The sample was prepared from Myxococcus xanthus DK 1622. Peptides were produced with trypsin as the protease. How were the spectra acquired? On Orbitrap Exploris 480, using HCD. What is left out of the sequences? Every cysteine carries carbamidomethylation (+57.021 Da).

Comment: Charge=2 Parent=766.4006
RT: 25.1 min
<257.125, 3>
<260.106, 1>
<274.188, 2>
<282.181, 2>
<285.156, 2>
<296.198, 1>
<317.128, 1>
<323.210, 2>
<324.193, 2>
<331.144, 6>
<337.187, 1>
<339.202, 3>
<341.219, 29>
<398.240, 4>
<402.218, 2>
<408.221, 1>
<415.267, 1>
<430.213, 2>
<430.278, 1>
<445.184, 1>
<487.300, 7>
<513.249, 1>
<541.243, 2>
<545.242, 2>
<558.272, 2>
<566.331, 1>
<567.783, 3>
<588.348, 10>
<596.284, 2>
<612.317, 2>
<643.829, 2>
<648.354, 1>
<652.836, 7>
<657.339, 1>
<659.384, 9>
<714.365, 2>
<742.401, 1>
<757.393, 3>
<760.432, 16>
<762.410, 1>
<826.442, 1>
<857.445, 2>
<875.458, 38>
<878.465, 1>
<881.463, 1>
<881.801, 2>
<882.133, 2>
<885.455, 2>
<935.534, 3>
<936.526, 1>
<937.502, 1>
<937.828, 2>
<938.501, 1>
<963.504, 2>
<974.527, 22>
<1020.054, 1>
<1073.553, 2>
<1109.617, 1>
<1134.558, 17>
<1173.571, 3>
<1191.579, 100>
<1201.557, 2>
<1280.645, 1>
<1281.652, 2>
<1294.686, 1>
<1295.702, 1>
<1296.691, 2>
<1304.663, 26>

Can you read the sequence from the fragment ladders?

For the precursor at m/z 766.4006 in charge state 2+, the neutral mass is 1530.787 Da.

y series, read from the C-terminus, beginning at water plus a proton (19.018):
y2 274.188: +255.170 = tentatively R + V, order unknown
y? 430.278: +156.090 = tentatively R, or G + V, order unknown
y? 487.300: +57.022 = G
y? 588.348: +101.048 = T
y? 659.384: +71.036 = A
y? 760.432: +101.048 = T
y? 875.458: +115.026 = D
y? 974.527: +99.069 = V
y? 1134.558: +160.031 = C(+57.02)
y? 1191.579: +57.021 = G
y? 1304.663: +113.084 = L/I
Interval from the last y ion to the full peptide (MH+): 227.13 = tentatively A + R, or L/I + N, or Q + V, order unknown

b series, N-terminal residue first, counted from a proton (1.007):
b? 341.219: +340.212 = a gap of unknown composition
b? 398.240: +57.021 = G
b? 558.272: +160.032 = C(+57.02)
b? 657.339: +99.067 = V

Reading, N- to C-terminus: [227.13]LGCVDTATG[156.090][255.170] (unresolved stretches are given as masses). L = Leu or Ile.

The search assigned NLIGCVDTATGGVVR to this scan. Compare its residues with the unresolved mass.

NL accounts for the 227.13 gap (calc. 227.127).
GV accounts for the 156.090 gap (calc. 156.090).
VR accounts for the 255.170 gap (calc. 255.170).
Peptide mass: 1530.782 Da (calculated).

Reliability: 99%
What each peak is:
- internal CV, 260.11
- y2, 274.19
- internal GCV, 317.13
- b3-H2O, 323.21
- b3-NH3, 324.19
- internal IGC, 331.14
- b3, 341.22
- b4, 398.24
- internal IGCV, 430.21
- y4, 430.28
- y5, 487.30
- b5-NH3, 541.24
- b5, 558.27
- y11^2+, 567.78
- y6, 588.35
- y13-H2O^2+, 643.83
- y13^2+, 652.84
- b6, 657.34
- y7, 659.38
- p-H2O^2+, 757.39
- y8, 760.43
- y9-H2O, 857.45
- y9, 875.46
- y10, 974.53
- y11, 1134.56
- y12-H2O, 1173.57
- y12, 1191.58
- y13, 1304.66